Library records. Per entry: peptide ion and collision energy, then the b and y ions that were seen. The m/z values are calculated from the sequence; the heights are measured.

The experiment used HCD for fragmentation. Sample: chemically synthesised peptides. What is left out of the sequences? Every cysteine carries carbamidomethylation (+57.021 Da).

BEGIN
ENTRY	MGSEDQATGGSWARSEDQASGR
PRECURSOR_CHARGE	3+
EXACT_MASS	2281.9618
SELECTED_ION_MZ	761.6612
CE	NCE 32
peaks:
pk 175.119 4 (y1)
pk 189.069 12 (b2)
pk 232.140 2 (y2)
pk 276.101 12 (b3)
pk 319.172 3 (y3)
pk 390.210 4 (y4)
pk 405.144 5 (b4)
pk 503.239 3 (y9++)
pk 518.268 33 (y5)
pk 520.171 7 (b5)
pk 538.758 4 (y10++)
pk 631.797 4 (y11++)
pk 633.295 6 (y6)
pk 648.229 2 (b6)
pk 675.313 6 (y12++)
pk 703.824 12 (y13++)
pk 732.335 53 (y14++)
pk 762.338 2 (y7)
pk 782.859 97 (y15++)
pk 818.377 100 (y16++)
pk 849.370 7 (y8)
pk 882.406 62 (y17++)
pk 939.920 56 (y18++)
pk 1004.441 18 (y19++)
pk 1047.957 16 (y20++)
pk 1076.468 43 (y21++)
END

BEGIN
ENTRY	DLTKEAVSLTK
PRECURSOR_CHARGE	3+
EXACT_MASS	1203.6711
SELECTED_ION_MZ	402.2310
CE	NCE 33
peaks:
pk 147.113 98 (y1)
pk 229.118 19 (b2)
pk 248.160 100 (y2)
pk 330.166 9 (b3)
pk 361.245 26 (y3)
pk 438.263 13 (y8++)
pk 448.277 94 (y4)
pk 458.261 8 (b4)
pk 488.787 8 (y9++)
pk 547.345 19 (y5)
pk 587.304 18 (b5)
pk 618.382 25 (y6)
pk 658.341 38 (b6)
pk 747.425 50 (y7)
END

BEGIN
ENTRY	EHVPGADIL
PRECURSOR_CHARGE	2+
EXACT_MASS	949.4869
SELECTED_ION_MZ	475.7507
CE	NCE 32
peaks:
pk 132.102 44 (y1)
pk 245.186 15 (y2)
pk 267.109 45 (b2)
pk 366.177 100 (b3)
pk 520.251 4 (b5)
pk 591.289 11 (b6)
pk 706.315 41 (b7)
pk 819.400 8 (b8)
END

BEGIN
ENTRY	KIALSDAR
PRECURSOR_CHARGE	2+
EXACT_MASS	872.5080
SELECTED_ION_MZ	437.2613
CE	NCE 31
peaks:
pk 175.119 13 (y1)
pk 242.186 5 (b2)
pk 246.156 25 (y2)
pk 313.223 1 (b3)
pk 361.183 2 (y3)
pk 426.307 1 (b4)
pk 448.215 11 (y4)
pk 561.299 15 (y5)
pk 628.366 1 (b6)
pk 632.336 100 (y6)
pk 699.404 1 (b7)
pk 745.420 38 (y7)
END

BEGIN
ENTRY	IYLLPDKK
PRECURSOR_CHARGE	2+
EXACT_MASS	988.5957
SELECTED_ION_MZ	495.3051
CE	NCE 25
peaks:
pk 147.113 4 (y1)
pk 244.147 1 (y4++)
pk 275.208 33 (y2)
pk 277.155 76 (b2)
pk 300.689 1 (y5++)
pk 357.231 5 (y6++)
pk 390.235 41 (y3)
pk 390.239 41 (b3)
pk 438.763 20 (y7++)
pk 487.287 60 (y4)
pk 503.323 10 (b4)
pk 600.372 32 (y5)
pk 600.376 32 (b5)
pk 713.456 100 (y6)
pk 715.403 4 (b6)
pk 843.497 1 (b7)
pk 876.519 25 (y7)
END

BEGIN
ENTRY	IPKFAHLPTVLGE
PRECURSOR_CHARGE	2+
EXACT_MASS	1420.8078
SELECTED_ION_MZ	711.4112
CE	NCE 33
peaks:
pk 148.060 39 (y1)
pk 205.082 64 (y2)
pk 211.144 18 (b2)
pk 318.166 35 (y3)
pk 339.239 6 (b3)
pk 347.705 6 (b6++)
pk 404.247 14 (b7++)
pk 417.234 5 (y4)
pk 452.774 7 (b8++)
pk 486.307 7 (b4)
pk 503.298 45 (b9++)
pk 518.282 3 (y5)
pk 552.832 100 (b10++)
pk 557.345 6 (b5)
pk 606.343 1 (y11++)
pk 609.374 18 (b11++)
pk 615.335 39 (y6)
pk 637.885 6 (b12++)
pk 654.869 22 (y12++)
pk 694.404 67 (b6)
pk 728.419 7 (y7)
pk 807.488 84 (b7)
pk 865.478 4 (y8)
pk 904.540 3 (b8)
pk 936.515 4 (y9)
pk 1005.588 11 (b9)
pk 1083.583 10 (y10)
pk 1104.656 48 (b10)
pk 1211.678 13 (y11)
pk 1217.740 8 (b11)
pk 1274.762 2 (b12)
pk 1308.731 8 (y12)
END

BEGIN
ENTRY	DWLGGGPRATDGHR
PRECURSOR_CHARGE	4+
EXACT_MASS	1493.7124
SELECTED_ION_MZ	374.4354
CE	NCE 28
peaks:
pk 156.593 2 (y2++)
pk 175.119 19 (y1)
pk 185.103 6 (y3++)
pk 302.114 12 (b2)
pk 303.827 2 (y8+++)
pk 312.178 2 (y2)
pk 322.834 2 (y9+++)
pk 341.841 10 (y10+++)
pk 360.848 6 (y11+++)
pk 369.199 18 (y3)
pk 398.543 1 (y12+++)
pk 406.710 1 (y7++)
pk 455.236 8 (y8++)
pk 455.730 3 (b9++)
pk 483.747 11 (y9++)
pk 512.258 38 (y10++)
pk 540.768 100 (y11++)
pk 597.310 3 (y12++)
pk 656.311 2 (y6)
END

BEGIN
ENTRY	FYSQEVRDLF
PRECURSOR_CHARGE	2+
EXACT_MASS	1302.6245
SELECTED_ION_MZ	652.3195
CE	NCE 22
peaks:
pk 166.086 21 (y1)
pk 279.170 2 (y2)
pk 311.139 37 (b2)
pk 398.171 8 (b3)
pk 453.738 1 (y7++)
pk 497.254 9 (y8++)
pk 513.238 21 (b8++)
pk 526.230 3 (b4)
pk 550.298 18 (y4)
pk 569.780 30 (b9++)
pk 578.785 6 (y9++)
pk 649.367 17 (y5)
pk 655.272 5 (b5)
pk 754.341 4 (b6)
pk 778.409 20 (y6)
pk 906.468 14 (y7)
pk 910.442 5 (b7)
pk 993.500 100 (y8)
pk 1025.469 15 (b8)
pk 1138.553 14 (b9)
pk 1156.563 8 (y9)
END

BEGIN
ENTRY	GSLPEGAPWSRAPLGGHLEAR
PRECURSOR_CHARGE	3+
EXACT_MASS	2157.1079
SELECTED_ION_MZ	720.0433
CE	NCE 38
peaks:
pk 145.061 4 (b2)
pk 175.119 30 (y1)
pk 246.156 62 (y2)
pk 258.145 3 (b3)
pk 313.174 3 (y5++)
pk 341.685 1 (y6++)
pk 370.196 2 (y7++)
pk 375.199 6 (y3)
pk 426.738 1 (y8++)
pk 475.264 2 (y9++)
pk 484.240 1 (b5)
pk 488.283 9 (y4)
pk 510.783 1 (y10++)
pk 588.833 3 (y11++)
pk 605.304 1 (b12++)
pk 625.342 4 (y5)
pk 632.349 9 (y12++)
pk 682.363 5 (y6)
pk 709.352 1 (b8)
pk 725.389 7 (y13++)
pk 739.385 12 (y7)
pk 773.916 100 (y14++)
pk 809.434 11 (y15++)
pk 837.945 83 (y16++)
pk 852.469 4 (y8)
pk 902.466 46 (y17++)
pk 949.521 26 (y9)
pk 950.992 78 (y18++)
pk 1007.534 1 (y19++)
pk 1020.559 14 (y10)
END

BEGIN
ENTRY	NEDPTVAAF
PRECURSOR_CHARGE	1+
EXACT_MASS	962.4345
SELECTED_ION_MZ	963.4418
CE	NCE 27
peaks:
pk 166.086 9 (y1)
pk 237.123 5 (y2)
pk 244.093 27 (b2)
pk 308.160 2 (y3)
pk 359.120 47 (b3)
pk 407.229 5 (y4)
pk 456.173 8 (b4)
pk 557.220 25 (b5)
pk 605.329 64 (y6)
pk 656.289 86 (b6)
pk 720.356 6 (y7)
pk 727.326 100 (b7)
pk 798.363 76 (b8)
END

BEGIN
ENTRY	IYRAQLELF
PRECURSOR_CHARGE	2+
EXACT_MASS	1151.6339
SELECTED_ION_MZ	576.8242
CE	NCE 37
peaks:
pk 166.086 42 (y1)
pk 277.155 2 (b2)
pk 279.170 20 (y2)
pk 316.679 3 (b5++)
pk 373.221 2 (b6++)
pk 433.256 6 (b3)
pk 504.293 3 (b4)
pk 632.352 27 (b5)
pk 745.436 21 (b6)
pk 874.478 100 (b7)
pk 876.494 4 (y7)
pk 987.562 9 (b8)
pk 1039.557 3 (y8)
END

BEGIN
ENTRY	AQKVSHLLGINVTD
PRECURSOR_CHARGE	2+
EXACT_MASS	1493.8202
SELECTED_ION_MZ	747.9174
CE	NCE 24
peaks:
pk 134.045 6 (y1)
pk 200.103 14 (b2)
pk 235.092 26 (y2)
pk 328.198 4 (b3)
pk 334.161 6 (y3)
pk 427.266 8 (b4)
pk 448.204 19 (y4)
pk 467.777 3 (b9++)
pk 524.319 12 (b10++)
pk 561.288 6 (y5)
pk 581.341 73 (b11++)
pk 618.309 21 (y6)
pk 630.875 100 (b12++)
pk 648.370 8 (y12++)
pk 651.357 4 (b6)
pk 681.399 51 (b13++)
pk 731.393 13 (y7)
pk 764.441 12 (b7)
pk 844.477 4 (y8)
pk 877.525 28 (b8)
pk 934.547 7 (b9)
pk 1047.631 42 (b10)
pk 1068.568 4 (y10)
pk 1161.674 9 (b11)
pk 1167.637 4 (y11)
pk 1260.742 11 (b12)
pk 1295.732 7 (y12)
END